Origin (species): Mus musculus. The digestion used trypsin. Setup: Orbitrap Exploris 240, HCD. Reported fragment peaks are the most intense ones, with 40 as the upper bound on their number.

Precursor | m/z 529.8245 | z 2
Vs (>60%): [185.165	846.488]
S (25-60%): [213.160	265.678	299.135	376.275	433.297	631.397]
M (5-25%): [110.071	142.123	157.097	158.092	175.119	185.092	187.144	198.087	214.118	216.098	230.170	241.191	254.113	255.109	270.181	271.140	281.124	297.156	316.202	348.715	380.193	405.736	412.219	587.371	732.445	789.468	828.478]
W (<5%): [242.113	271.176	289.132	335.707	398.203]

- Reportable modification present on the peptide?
  Yes. What should be reported: a TMT 6/10/11-plex tag on K9.

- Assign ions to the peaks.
  * 185.165 = a2
* 846.488 = y7
* 631.397 = y4
* 433.297 = y2
* 376.275 = y1
* 213.160 = b2
* 230.170 = tag ion
* 732.445 = y5
* 198.087 = int GGT-H2O
* 789.468 = y6
* 216.098 = int GGT
* 157.097 = int VG
* 828.478 = y7-H2O
* 214.118 = int VGG
* 316.202 = y4²⁺
* 270.181 = b3

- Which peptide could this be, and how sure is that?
  LVGGTTPGK[TMT6plex] (0.99)

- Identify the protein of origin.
  Succinate--CoA ligase [ADP/GDP-forming] subunit alpha, mitochondrial (Suclg1, Q9WUM5), residues 82 to 90.

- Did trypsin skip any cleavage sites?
  No, none.

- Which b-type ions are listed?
  b2 and b3.

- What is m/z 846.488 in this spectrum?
  At m/z 846.488 the ion is y7, which denotes the last 7 residues (GGTTPGK), charge 1+.